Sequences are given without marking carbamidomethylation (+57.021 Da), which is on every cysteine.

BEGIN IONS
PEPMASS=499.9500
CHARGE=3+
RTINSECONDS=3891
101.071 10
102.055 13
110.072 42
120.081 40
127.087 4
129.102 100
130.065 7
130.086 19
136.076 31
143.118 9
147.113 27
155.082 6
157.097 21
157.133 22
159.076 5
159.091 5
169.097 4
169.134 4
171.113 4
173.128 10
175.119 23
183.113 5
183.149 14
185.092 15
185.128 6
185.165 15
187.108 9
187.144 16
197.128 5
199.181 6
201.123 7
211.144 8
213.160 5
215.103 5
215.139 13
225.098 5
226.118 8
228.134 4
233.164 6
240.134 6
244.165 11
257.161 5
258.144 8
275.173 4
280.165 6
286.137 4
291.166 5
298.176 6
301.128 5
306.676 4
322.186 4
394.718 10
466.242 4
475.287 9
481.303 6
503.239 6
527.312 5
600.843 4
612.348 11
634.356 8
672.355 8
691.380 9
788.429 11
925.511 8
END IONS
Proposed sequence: SPLFKDVVHSIQK, highly likely, 90%
Formula: C69H112N18O19 | Calculated mass: 1496.8351 Da | Precursor error: -4.6 ppm | Matched intensity: 48% | Backbone bonds with an ion: 8 of 12 | Species: Homo sapiens
Peak annotations: 129.102 = y1-H2O; 110.072 = imm H; 120.081 = imm F; 147.113 = y1; 157.097 = a2; 130.086 = y1-NH3; 185.092 = b2; 612.348 = y5; 101.071 = imm Q; 475.287 = y4; 925.511 = y8; 258.144 = y2-NH3; 298.176 = b3; 280.165 = b3-H2O; 257.161 = y2-H2O; 527.312 = y9++; 600.843 = y10++; 275.173 = y2; 306.676 = y5++; 466.242 = int(HSIQ)

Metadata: The specimen is from Homo sapiens. PBMCs cultured untreated; cytoplasmic protein fraction isolated, digested and analysed by LC-MS/MS on a Q Exactive high-resolution mass spectrometer. Experimental condition: material: peripheral blood mononuclear cells; treatment: untreated control; extract: cytoplasmic proteins; method: LC-MS/MS, Q Exactive. The digestion used trypsin. For these spectra the fragmentation method was HCD.